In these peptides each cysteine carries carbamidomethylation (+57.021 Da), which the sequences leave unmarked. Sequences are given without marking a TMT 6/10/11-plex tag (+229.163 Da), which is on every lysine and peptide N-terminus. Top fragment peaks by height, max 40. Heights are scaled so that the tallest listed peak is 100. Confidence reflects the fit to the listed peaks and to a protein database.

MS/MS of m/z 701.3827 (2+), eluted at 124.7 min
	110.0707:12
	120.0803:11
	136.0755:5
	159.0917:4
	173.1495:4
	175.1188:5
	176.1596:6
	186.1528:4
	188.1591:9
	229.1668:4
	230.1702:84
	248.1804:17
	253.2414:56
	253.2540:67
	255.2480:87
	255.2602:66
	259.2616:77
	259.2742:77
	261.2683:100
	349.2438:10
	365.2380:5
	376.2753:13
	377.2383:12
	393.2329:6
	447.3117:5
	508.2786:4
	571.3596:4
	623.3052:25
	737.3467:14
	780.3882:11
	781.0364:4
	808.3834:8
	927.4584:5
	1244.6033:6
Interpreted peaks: 230.1702: tag ion, 623.3052: b3, 737.3467: b4, 376.2753: y1, 377.2383: b1, 780.3882: a5, 120.0803: F immonium, 349.2438: a1, 808.3834: b5, 447.3117: y2, 508.2786: b2
Ranked matches: {"FMDNAFAK": 0.90}
Formula: C59[13C]8H102N12[15N]2O16S; Monoisotopic mass: 1400.7528 Da; Precursor mass error: -1.4 ppm; Share of listed intensity explained: 24%; Bond coverage: 7 of 7; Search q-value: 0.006; Protein match: Gamma-soluble NSF attachment protein (MGAL_10B070349, A0A8B6CJA8); Protein positions: 276-283; Taxon: Mytilus galloprovincialis; Observed mass: 1400.751 Da; Order not shown by the fragments: none

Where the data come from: This sample is of Mytilus galloprovincialis origin. Sample details: material: oocytes; multiplexed conditions: seawater control, DMSO 1.5 M, ethylene glycol 1.5 M, each cryoprotectant with flash freezing or monitored slow freezing; fraction: 7. For digestion, trypsin was used. Source instrument: LTQ Orbitrap Elite.